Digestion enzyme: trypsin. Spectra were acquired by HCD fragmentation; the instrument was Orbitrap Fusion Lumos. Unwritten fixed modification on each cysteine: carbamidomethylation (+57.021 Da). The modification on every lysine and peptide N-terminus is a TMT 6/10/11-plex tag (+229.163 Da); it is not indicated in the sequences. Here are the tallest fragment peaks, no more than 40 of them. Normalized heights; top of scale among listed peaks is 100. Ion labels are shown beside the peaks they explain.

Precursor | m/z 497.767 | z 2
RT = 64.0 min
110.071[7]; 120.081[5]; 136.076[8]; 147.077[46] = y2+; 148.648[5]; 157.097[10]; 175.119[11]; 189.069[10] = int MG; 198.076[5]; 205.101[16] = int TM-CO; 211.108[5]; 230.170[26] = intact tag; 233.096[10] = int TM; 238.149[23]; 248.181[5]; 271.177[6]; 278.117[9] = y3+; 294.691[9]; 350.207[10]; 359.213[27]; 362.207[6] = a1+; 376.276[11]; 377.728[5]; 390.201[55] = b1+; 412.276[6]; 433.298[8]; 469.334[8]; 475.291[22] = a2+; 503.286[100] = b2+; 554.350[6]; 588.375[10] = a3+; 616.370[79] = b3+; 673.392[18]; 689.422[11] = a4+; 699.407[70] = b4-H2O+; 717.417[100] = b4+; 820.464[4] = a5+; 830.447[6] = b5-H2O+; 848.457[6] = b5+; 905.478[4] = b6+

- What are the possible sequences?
  CIITMGA (99%)